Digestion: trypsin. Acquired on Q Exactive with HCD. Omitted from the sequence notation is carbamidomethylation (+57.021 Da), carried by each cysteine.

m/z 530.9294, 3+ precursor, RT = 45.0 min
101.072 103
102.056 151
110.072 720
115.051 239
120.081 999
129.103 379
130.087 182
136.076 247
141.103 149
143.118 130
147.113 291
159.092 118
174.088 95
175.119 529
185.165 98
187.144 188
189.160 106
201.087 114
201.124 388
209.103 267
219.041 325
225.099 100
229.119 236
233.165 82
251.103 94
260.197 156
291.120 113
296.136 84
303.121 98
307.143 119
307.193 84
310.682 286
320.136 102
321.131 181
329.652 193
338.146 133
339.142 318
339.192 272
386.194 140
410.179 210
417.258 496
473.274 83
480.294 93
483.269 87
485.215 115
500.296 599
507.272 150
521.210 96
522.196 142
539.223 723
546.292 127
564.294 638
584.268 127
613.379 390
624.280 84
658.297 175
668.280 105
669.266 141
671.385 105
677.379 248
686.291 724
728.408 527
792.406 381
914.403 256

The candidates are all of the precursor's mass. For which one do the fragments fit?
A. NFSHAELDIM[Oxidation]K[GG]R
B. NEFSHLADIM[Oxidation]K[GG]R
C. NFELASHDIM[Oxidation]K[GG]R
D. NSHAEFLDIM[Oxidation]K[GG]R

Best fit: D
Count the b and y ions that match: 8 for A, 7 for B, 7 for C and 11 for D.

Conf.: confident, 99%
Marked peaks: 102.06 is imm. E; 110.07 is imm. H; 120.08 is imm. F; 174.09 is a2; 175.12 is y1; 201.09 is internal AE; 201.12 is internal LD-CO; 209.10 is internal HA; 225.10 is internal SH; 229.12 is internal LD; 296.14 is internal SHA; 307.19 is y4-CH4SO²⁺; 320.14 is internal HAE-H2O; 321.13 is b3-H2O; 338.15 is internal HAE; 339.14 is b3; 339.19 is y4²⁺; 410.18 is b4; 417.26 is y2; 485.22 is internal HAEF; 500.30 is y3-CH4SO; 521.21 is b5-H2O; 522.20 is b5-NH3; 539.22 is b5; 564.29 is y3; 613.38 is y4-CH4SO; 658.30 is a6; 668.28 is b6-H2O; 669.27 is b6-NH3; 677.38 is y4; 686.29 is b6; 728.41 is y5-CH4SO; 792.41 is y5; 914.40 is b8